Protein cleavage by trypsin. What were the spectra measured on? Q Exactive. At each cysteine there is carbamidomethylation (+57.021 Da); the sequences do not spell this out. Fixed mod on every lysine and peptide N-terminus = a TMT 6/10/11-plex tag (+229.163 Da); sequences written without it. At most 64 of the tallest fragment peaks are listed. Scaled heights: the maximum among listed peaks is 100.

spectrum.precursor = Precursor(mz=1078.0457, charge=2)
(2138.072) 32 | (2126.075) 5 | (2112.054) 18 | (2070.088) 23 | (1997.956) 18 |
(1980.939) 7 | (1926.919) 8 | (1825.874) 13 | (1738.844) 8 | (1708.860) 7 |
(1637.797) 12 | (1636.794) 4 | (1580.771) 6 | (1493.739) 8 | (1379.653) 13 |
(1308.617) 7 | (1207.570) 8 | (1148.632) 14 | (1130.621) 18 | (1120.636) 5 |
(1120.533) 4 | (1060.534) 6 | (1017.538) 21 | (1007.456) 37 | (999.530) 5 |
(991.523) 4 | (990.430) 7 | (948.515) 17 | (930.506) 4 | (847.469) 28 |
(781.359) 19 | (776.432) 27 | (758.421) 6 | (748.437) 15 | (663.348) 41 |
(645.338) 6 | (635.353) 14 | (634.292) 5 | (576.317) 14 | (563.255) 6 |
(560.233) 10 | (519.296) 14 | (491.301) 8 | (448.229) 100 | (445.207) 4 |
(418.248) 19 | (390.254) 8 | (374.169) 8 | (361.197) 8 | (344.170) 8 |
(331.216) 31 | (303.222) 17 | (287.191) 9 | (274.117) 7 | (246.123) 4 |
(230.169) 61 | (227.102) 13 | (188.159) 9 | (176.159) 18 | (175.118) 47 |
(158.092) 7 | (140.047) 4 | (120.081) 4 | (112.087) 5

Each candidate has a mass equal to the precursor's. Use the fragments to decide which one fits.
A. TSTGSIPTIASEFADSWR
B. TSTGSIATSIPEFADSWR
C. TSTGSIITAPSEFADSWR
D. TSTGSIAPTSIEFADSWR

B
Matched b and y ion counts: 15 for A, 21 for B, 15 for C and 17 for D.

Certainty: very strong
Peak annotations:
112.087 → R-NH3 immonium
120.081 → F immonium
158.092 → y1-NH3
175.118 → y1
227.102 → internal-PE
230.169 → tag ion
246.123 → internal-SW-CO
274.117 → internal-SW
303.222 → a1
331.216 → b1
344.170 → y2-NH3
361.197 → y2
374.169 → internal-PEF
390.254 → a2
418.248 → b2
445.207 → internal-PEFA
448.229 → y3
491.301 → a3
519.296 → b3
560.233 → internal-PEFAD
563.255 → y4
576.317 → b4
634.292 → y5
635.353 → a5
645.338 → b5-H2O
663.348 → b5
748.437 → a6
758.421 → b6-H2O
776.432 → b6
781.359 → y6
847.469 → b7
930.506 → b8-H2O
948.515 → b8
990.430 → y8-NH3
1007.456 → y8
1017.538 → b9-H2O
1120.533 → y9
1120.636 → a10
1130.621 → b10-H2O
1148.632 → b10
1207.570 → y10
1308.617 → y11
1379.653 → y12
1636.794 → y15